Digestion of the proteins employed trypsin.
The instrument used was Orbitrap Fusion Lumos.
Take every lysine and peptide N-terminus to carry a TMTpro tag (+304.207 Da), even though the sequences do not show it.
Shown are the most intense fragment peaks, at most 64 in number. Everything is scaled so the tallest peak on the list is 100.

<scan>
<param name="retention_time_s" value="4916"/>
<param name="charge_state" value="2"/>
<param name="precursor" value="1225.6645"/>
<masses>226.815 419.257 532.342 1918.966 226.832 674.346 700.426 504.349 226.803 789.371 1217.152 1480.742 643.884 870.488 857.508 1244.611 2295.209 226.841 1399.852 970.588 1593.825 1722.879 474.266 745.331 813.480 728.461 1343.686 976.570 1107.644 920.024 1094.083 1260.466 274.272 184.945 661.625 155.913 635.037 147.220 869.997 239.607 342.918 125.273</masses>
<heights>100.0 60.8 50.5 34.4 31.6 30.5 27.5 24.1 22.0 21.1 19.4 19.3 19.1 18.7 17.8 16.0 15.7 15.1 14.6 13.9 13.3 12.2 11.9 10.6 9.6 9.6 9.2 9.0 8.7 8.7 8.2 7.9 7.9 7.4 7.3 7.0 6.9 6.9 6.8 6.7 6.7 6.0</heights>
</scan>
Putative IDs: {"NIPVELHVLLNDDAETPTR": "99%"}
Molecular formula: C101[13C]7H177N27[15N]2O35
Theoretical neutral mass: 2449.3137 Da
Precursor error: +0.3 ppm
Explained intensity: 49%
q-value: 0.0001
Fragment matches:
| m/z | ion |
|---|---|
| 419.26 | b(1) |
| 474.27 | y(4) |
| 504.35 | a(2) |
| 532.34 | b(2) |
| 674.35 | y(6) |
| 728.46 | b(4) |
| 789.37 | y(7) |
| 857.51 | b(5) |
| 970.59 | b(6) |
| 1107.64 | b(7) |
| 1217.15 | prec-NH3++ |
| 1244.61 | y(11) |
| 1343.69 | y(12) |
| 1480.74 | y(13) |
| 1593.83 | y(14) |
| 1722.88 | y(15) |
| 1918.97 | y(17) |